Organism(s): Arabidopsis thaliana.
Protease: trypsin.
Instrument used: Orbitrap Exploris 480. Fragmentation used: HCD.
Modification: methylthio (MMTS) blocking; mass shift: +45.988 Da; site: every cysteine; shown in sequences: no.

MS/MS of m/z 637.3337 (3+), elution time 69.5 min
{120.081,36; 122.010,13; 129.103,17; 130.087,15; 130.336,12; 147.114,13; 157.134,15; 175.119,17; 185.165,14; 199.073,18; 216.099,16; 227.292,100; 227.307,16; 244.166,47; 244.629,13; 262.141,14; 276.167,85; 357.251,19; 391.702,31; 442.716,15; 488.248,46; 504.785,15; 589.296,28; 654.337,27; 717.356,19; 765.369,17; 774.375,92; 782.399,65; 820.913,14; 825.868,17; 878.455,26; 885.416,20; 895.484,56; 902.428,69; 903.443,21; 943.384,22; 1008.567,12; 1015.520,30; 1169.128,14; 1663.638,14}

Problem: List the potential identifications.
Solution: QLHFQQILQGQTPDTR (confidence 0.99)

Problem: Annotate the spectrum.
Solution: 175.119 (y1 +R), 276.167 (y2 +T), 488.248 (y4 +PD), 244.629 (y4++), 589.296 (y5 +T), 717.356 (y6 +Q), 774.375 (y7 +G), 902.428 (y8 +Q), 1015.520 (y9 +L), 654.337 (b5), 782.399 (b6 +Q), 391.702 (b6++), 895.484 (b7 +I), 1008.567 (b8 +L), 504.785 (b8++), 885.416 (y8-NH3), 442.716 (y8-H2O++), 765.369 (b6-NH3), 878.455 (b7-NH3), 120.081 (immonium F)

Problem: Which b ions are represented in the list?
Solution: b5, b6, b7 and b8.

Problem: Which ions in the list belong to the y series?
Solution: y1, y2, y4, y5, y6, y7, y8 and y9.

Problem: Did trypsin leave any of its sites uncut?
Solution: None were missed.